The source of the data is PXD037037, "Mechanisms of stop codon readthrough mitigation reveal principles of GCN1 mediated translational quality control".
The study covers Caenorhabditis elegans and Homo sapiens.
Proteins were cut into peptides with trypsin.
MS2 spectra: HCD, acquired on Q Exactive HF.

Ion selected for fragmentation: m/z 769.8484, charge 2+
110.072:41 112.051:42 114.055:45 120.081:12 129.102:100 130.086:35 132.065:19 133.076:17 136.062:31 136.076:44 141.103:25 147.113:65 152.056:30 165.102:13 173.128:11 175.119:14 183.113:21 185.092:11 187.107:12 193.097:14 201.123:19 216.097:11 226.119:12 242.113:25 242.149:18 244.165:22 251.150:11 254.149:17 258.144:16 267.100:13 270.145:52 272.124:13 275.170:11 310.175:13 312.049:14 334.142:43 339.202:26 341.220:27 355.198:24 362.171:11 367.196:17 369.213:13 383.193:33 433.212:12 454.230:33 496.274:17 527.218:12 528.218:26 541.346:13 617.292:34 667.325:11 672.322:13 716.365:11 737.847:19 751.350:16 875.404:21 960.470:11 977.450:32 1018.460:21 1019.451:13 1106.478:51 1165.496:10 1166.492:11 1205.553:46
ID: M[+15.9949]K[+58.0055]VETC[+57.0215]VYSGYK
Confidence: 75%
Precursor neutral mass: 1537.682 Da
Fragment annotation: y1-H2O (129.102), y1 (147.113), b2-CH4SO (270.145), y9 (1106.478), y10 (1205.553), Imm-Y (136.076), b2 (334.142), y1-NH3 (130.086), y5 (617.292), y4 (454.230), y8 (977.450), p-CH4SO^2 (737.847), y3 (367.196), y2 (310.175), b3-CH4SO (369.213), b3 (433.212), y6 (716.365)